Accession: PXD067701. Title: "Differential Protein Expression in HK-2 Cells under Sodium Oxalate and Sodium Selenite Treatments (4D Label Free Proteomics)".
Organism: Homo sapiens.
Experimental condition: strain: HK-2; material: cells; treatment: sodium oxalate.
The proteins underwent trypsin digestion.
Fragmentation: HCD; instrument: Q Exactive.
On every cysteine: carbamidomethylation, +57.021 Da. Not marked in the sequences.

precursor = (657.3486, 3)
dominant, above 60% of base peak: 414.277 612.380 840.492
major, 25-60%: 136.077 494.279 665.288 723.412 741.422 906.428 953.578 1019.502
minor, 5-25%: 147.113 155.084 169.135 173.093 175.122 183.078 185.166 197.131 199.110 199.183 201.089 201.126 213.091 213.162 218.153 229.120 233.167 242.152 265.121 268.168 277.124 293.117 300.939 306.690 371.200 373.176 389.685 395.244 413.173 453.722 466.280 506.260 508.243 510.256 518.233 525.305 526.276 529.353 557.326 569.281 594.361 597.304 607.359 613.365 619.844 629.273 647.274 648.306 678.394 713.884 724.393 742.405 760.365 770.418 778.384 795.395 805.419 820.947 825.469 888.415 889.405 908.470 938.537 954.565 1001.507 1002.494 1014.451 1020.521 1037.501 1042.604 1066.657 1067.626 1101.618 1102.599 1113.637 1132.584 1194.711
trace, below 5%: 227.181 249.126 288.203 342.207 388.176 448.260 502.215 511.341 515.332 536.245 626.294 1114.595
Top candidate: EAETITSHYLFALGVYR
Probability: 99%
Modified residues: none
Chemical formula: C91H136N22O27
Theoretical neutral mass: 1968.9945 Da
Intensity explained: 17%
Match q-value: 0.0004
Species: Homo sapiens
Specificity: one end was not made by the enzyme
Order not shown by the fragments: E1-A2, T6-S7, G14-Y16
Identified fragments:
  136.077 imm Y
  494.279 y4
  1101.618 y9
  825.469 y7
  173.093 a2
  938.537 y8
  201.089 b2
  678.394 y6
  607.359 y5
  175.122 y1
  1014.451 b9-H2O
  413.173 b4-H2O
  183.078 b2-H2O
  713.884 y12++
  619.844 y10++
  820.947 y14++
  770.418 y13++